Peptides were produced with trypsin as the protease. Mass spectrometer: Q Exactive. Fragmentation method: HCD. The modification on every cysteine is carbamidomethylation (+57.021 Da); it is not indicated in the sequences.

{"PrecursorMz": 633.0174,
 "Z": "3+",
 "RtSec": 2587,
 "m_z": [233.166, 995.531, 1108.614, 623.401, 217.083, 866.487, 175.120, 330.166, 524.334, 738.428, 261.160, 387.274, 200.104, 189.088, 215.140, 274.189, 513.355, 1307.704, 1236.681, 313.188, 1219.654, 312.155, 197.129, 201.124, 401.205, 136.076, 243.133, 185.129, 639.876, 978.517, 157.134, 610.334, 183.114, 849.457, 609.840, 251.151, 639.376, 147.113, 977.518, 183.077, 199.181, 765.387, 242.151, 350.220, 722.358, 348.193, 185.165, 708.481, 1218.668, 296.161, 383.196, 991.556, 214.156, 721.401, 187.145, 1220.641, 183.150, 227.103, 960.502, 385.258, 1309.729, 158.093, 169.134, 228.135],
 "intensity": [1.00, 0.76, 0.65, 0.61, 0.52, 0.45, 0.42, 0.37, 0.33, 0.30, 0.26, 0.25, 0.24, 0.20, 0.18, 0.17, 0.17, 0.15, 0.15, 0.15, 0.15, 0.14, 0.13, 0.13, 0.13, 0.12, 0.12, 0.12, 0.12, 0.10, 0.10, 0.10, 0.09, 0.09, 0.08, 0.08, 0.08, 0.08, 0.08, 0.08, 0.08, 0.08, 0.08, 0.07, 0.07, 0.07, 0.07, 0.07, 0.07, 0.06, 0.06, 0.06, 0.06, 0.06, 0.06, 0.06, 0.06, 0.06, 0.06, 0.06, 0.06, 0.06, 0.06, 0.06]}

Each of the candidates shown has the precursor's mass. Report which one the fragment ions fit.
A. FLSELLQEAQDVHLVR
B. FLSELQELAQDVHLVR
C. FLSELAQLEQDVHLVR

C, FLSELAQLEQDVHLVR.

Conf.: secure
Labelled peaks:
157.134: int. LA-CO
158.093: y1-NH3
175.120: y1
183.114: int. LS-H2O
185.129: int. LA
189.088: int. SE-CO
200.104: int. AQ
201.124: int. LS
214.156: int. QL-CO
215.140: int. EL-CO
217.083: int. SE
233.166: a2
242.151: int. QL
243.133: int. EL
251.151: int. HL
261.160: b2
274.189: y2
312.155: int. LSE-H2O
313.188: int. LAQ
330.166: int. LSE
348.193: b3
350.220: int. VHL
387.274: y3
401.205: int. SELA
524.334: y4
609.840: y10-H2O++
623.401: y5
721.401: y6-NH3
738.428: y6
849.457: y7-NH3
866.487: y7
977.518: y8-H2O
995.531: y8
1108.614: y9
1218.668: y10-H2O
1219.654: y10-NH3
1236.681: y10
1307.704: y11